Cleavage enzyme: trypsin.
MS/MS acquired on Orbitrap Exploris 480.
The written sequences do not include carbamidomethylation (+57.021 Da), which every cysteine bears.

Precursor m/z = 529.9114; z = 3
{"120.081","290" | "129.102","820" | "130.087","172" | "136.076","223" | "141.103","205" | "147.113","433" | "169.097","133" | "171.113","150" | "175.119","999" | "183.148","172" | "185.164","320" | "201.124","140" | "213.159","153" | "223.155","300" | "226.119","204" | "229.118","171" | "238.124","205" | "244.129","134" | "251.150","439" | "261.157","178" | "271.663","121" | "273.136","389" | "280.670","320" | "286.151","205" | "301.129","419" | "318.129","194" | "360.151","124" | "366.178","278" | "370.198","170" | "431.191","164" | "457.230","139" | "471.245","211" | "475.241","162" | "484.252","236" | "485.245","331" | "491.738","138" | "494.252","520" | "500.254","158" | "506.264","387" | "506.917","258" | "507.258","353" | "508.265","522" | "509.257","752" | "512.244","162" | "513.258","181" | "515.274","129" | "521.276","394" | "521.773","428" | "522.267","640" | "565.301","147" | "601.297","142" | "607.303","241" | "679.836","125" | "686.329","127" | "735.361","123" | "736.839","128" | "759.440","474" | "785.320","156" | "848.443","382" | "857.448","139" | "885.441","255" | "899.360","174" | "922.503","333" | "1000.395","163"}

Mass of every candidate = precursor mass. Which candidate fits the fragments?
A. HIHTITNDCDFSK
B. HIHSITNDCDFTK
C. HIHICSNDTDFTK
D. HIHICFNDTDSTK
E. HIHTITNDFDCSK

B
Matched b and y fragment ions: 2 for A, 7 for B, 2 for C, 2 for D and 2 for E.

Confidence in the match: near certain
Ions assigned:
y1 147.113
y6 785.320
y7 899.360
y8 1000.395
b2 251.150
b4 475.241
b4^2 238.124
y1-H2O 129.102
y1-NH3 130.087
b3-H2O 370.198
b4-H2O 457.230
b4-H2O^2 229.118
a2 223.155
F immonium 120.081